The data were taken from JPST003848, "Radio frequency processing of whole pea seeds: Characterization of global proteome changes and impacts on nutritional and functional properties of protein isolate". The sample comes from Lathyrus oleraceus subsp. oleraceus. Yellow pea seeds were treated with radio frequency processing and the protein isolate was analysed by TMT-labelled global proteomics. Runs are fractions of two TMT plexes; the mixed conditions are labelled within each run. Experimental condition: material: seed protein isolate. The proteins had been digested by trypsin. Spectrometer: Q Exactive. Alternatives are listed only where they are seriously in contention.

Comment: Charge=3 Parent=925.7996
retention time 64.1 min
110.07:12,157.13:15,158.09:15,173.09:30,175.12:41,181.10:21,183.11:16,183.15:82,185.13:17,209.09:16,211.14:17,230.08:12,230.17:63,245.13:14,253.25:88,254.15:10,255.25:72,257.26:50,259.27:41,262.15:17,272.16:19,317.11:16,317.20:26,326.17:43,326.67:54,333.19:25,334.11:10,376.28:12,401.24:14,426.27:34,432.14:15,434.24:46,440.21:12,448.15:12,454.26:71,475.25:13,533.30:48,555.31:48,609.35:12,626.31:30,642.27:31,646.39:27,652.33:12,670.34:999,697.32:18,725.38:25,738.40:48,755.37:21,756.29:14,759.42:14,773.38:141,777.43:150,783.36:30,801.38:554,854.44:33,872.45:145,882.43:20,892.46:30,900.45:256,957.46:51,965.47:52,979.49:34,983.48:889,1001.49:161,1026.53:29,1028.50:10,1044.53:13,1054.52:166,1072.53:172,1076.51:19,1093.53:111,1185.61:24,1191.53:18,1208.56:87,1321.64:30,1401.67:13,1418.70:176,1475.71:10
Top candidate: (tmt)-SHTDMVTAIATPIDNSDMIVTASR, probability 99%
PTMs: a TMT 6/10/11-plex tag on the N-terminus | Molecular formula: C113[13C]4H196N31[15N]O41S2 | Theoretical neutral mass: 2774.3782 Da | Error: -0.4 ppm | Matched intensity: 88% | Protein match: Guanine nucleotide-binding protein subunit beta (KIW84_070133, A0A9D4VEV3) | Position in protein: 13-36 | Taxon: Pisum sativum | Neutral mass: 2774.377 Da | Order not fixed by the main ion series: A10-T11
Peak identities:
y1	175.12
y2	262.15
y3	333.19
y4	434.24
y5	533.30
y6	646.39
y7	777.43
y8	892.46
y9	979.49
y10	1093.53
y11	1208.56
y12	1321.64
y13	1418.70
b1	317.20
b2	454.26
b3	555.31
b4	670.34
b5	801.38
b6	900.45
b7	1001.49
b8	1072.53
b9	1185.61
y1-NH3	158.09
y2-NH3	245.13
y7-H2O	759.42
y10-NH3	1076.51
y11-NH3	1191.53
y13-NH3	1401.67
y20-H2O++	1044.53
b4-H2O	652.33
b4-H2O++	326.67
b5-H2O	783.36
b6-H2O	882.43
b7-H2O	983.48
b8-H2O	1054.52
a2	426.27
a5	773.38
a6	872.45
internal-AI-CO	157.13
internal-TA	173.09
internal-PI-CO	183.15
internal-AI	185.13
internal-PI	211.14
internal-DN	230.08
internal-VTA-H2O	254.15
internal-VTA	272.16
internal-DNS	317.11
internal-PID	326.17
internal-SDM	334.11
internal-DNSD	432.14
internal-PIDN	440.21
internal-NSDM	448.15
internal-PIDNSD	642.27
cleaved tag	230.17